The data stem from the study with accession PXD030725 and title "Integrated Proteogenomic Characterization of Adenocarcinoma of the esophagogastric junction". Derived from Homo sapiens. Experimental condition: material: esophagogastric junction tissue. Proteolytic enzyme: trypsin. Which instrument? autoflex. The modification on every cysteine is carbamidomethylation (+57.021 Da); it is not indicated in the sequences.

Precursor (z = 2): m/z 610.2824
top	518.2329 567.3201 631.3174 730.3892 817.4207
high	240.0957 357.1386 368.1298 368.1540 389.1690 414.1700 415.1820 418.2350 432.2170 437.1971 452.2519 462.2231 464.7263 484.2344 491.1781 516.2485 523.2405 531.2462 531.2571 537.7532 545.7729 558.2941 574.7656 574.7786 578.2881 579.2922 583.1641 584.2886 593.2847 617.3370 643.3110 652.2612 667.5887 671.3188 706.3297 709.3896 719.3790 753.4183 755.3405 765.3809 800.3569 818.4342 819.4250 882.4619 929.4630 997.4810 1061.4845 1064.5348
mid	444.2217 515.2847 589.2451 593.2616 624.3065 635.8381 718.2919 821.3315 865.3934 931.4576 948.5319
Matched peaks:
518.23  y4
631.32  y5 +L
730.39  y6 +V
817.42  y7 +S
1061.48  y9 +DE
531.25  y9 2+
574.77  y10 2+ +S
589.25  b6
414.17  y3-NH3
567.32  y5-CH4SO
753.42  y7-CH4SO
882.46  y8-CH4SO
464.73  y8-H2O 2+
What it could be:
1. ASDESVLSM[Oxidation]HK (confidence 99%)
Modified residues: oxidation on M9
Elemental formula: C49H82N14O20S
Calculated monoisotopic mass: 1218.5551 Da
Bond coverage: 6 of 10
Species: Homo sapiens